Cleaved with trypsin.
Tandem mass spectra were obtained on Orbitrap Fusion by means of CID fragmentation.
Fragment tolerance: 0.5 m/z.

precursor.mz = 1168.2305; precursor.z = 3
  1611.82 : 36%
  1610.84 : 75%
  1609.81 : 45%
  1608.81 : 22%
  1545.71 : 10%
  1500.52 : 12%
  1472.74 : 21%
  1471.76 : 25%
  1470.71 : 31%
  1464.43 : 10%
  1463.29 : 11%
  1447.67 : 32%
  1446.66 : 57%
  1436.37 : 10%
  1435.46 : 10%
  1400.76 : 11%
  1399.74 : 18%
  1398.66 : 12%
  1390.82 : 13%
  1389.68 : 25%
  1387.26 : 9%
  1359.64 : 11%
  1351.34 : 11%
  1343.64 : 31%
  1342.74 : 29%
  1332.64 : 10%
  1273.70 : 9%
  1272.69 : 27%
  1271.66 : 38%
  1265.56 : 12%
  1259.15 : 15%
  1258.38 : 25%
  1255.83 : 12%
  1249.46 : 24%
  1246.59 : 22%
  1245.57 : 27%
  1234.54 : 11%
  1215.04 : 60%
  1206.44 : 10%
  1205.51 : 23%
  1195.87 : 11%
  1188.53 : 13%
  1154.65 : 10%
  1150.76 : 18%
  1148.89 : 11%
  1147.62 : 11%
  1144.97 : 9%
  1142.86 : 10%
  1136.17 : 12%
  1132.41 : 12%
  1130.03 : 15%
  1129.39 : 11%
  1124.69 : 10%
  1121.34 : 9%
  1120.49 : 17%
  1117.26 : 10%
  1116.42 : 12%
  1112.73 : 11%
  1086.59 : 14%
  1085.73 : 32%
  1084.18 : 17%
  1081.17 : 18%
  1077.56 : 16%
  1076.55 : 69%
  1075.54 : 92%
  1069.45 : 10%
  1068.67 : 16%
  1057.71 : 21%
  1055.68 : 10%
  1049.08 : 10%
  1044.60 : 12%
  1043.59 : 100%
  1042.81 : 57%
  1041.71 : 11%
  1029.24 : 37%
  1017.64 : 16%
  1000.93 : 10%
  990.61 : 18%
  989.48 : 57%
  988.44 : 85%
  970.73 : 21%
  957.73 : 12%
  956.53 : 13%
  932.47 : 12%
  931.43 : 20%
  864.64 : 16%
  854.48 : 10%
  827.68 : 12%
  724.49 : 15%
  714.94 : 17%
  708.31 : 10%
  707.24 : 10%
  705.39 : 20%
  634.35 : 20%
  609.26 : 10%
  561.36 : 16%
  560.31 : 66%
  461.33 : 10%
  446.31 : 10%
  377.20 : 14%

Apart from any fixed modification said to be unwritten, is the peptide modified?
Yes (a TMT 6/10/11-plex tag on the N-terminus).

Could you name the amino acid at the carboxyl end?
Arginine [R].

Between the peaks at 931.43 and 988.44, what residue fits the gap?
A residue mass of 57.02, that of glycine (G), matches the observed gap of 57.01.

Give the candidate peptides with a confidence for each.
- (tmt)-SSGVPGLESEVAGAQETEVGGSGISGPEAGMAEAR | 99%

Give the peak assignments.
b9 at 1043.59 | y11 at 1075.54 | y10 at 988.44 | y11+i at 1076.55 | b4 at 560.31 | b24(2+) at 1215.04 | y16 at 1446.66 | y10+i at 989.48 | b11 at 1271.66 | b19(2+) at 1029.24 | y16+i at 1447.67 | b14 at 1470.71 | b12 at 1342.74 | b11+i at 1272.69 | y13 at 1245.57 | b25(2+) at 1258.38 | b14+i at 1471.76 | y15 at 1389.68 | y13+i at 1246.59 | b20(2+) at 1057.71 | y7 at 705.39 | y9 at 931.43 | y6 at 634.35 | b13 at 1399.74 | y23(2+) at 1081.17 | b4+i at 561.36 | b22(2+) at 1130.03 | y15+i at 1390.82 | b8 at 956.53 | y12 at 1188.53 | y9+i at 932.47 | y24(2+) at 1116.42 | b9+i at 1044.60 | b13+i at 1400.76 | y14 at 1332.64 | y17 at 1545.71 | b29(2+) at 1435.46 | b3 at 461.33 | y4 at 446.31

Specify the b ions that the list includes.
b3, b4, b8, b9, b11, b12, b13, b14, b19, b20, b22, b24, b25 and b29.

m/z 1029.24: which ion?
The identity of the m/z 1029.24 peak is b19(2+): the first 19 residues (SSGVPGLESEVAGAQETEV), charge 2+.

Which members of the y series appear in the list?
y4, y6, y7, y9, y10, y11, y12, y13, y14, y15, y16, y17, y23 and y24.

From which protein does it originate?
EH domain-binding protein 1-like protein 1 (EHBP1L1, Q8N3D4), residues 828 to 862.